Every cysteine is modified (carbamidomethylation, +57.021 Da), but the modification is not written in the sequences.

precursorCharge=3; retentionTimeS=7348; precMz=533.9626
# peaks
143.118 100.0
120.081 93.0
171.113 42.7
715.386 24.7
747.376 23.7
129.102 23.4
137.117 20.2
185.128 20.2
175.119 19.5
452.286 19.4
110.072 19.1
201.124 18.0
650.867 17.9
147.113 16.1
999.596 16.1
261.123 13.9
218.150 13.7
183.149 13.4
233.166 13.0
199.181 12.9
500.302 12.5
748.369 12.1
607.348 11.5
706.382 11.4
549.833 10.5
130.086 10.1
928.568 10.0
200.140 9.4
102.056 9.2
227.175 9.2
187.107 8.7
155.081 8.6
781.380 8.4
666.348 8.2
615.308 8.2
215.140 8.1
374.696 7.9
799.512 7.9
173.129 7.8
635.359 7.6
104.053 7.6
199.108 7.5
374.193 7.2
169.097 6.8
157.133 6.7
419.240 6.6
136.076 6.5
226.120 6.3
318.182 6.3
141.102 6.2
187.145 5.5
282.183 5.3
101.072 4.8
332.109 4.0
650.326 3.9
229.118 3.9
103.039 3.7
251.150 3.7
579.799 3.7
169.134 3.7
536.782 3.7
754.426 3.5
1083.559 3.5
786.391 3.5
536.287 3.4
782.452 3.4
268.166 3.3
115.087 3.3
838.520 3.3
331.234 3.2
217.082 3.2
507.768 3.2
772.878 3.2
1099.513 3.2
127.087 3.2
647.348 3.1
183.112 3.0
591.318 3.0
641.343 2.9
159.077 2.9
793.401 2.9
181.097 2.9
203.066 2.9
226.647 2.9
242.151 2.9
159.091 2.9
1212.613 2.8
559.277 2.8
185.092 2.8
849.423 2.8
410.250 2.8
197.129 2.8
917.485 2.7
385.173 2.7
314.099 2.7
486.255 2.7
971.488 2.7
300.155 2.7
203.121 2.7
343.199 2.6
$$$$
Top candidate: GLESDVAELRAQLAK
Confidence in the match: almost certain, 99%
PTMs: none; Formula: C68H118N20O24; Intensity explained: 39%; Cleavages seen: 9 of 14; Protein: Lamin-B2 (LMNB2, Q03252); Species: Homo sapiens; Measured neutral mass: 1598.866 Da; Residues whose order the peaks leave open: G1-L2, A7-E8, L9-Q12
What each peak is: 147.113 = y1 | 218.150 = y2 | 331.234 = y3 | 799.512 = y7 | 999.596 = y9 | 500.302 = y9 2+ | 549.833 = y10 2+ | 607.348 = y11 2+ | 650.867 = y12 2+ | 715.386 = y13 2+ | 171.113 = b2 | 300.155 = b3 | 129.102 = y1-H2O | 130.086 = y1-NH3 | 200.140 = y2-H2O | 201.124 = y2-NH3 | 706.382 = y13-H2O 2+ | 143.118 = a2 | 314.099 = int ESD-H2O | 332.109 = int ESD | 101.072 = imm Q | 102.056 = imm E

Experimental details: The analysed material came from Homo sapiens. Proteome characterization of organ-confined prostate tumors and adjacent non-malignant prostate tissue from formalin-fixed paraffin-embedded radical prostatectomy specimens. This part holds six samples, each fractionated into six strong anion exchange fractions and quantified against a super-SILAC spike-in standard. The digest was prepared with trypsin. MS/MS fragmentation: HCD.